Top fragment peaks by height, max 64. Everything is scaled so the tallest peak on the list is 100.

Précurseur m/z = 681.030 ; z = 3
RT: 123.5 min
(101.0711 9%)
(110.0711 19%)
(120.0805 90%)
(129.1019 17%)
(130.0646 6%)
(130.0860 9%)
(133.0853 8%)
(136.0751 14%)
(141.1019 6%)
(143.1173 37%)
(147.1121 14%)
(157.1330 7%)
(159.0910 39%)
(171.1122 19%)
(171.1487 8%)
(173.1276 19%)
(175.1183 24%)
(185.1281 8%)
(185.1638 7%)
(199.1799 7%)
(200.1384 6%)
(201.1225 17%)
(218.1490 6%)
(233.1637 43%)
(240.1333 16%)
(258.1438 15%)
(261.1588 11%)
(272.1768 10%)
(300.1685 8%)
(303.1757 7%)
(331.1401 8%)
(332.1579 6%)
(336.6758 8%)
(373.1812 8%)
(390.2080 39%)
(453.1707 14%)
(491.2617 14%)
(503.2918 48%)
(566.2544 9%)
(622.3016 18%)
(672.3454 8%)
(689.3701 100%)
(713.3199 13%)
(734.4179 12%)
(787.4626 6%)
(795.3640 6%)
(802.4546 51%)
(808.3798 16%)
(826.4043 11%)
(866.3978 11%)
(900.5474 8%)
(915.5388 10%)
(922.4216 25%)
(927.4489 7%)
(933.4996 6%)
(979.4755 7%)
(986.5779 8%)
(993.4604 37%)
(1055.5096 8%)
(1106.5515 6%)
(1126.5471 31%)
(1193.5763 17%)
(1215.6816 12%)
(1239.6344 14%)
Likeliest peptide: FIDEAHITQALIWLSQR, near certain
Formula: C94H145N25O26
Calculated mass: 2040.0793 Da
Share of listed intensity explained: 63%
Backbone bonds with an ion: 12 of 16
From protein: Alpha-2-macroglobulin (A2M, P01023)
Position in protein: 1057-1073
Neutral mass: 2040.068 Da
Annotation: 101.0711 is imm(Q), 110.0711 is imm(H), 120.0805 is imm(F), 157.1330 is int(AL-CO), 159.0910 is imm(W), 173.1276 is int(LS-CO), 175.1183 is y1, 185.1281 is int(AL), 201.1225 is int(LS), 233.1637 is a2, 261.1588 is b2, 272.1768 is int(IW-CO), 300.1685 is int(IW), 303.1757 is y2, 336.6758 is y5-NH3 2+, 373.1812 is y3-NH3, 390.2080 is y3, 453.1707 is int(DEAH), 503.2918 is y4, 672.3454 is y5-NH3, 689.3701 is y5, 713.3199 is b6, 802.4546 is y6, 826.4043 is b7, 915.5388 is y7, 927.4489 is b8, 986.5779 is y8, 1055.5096 is b9, 1126.5471 is b10, 1215.6816 is y10, 1239.6344 is b11

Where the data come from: The study covers Mycobacterium tuberculosis and Homo sapiens. The proteins underwent trypsin digestion. Instrument: Q Exactive; fragmentation: HCD.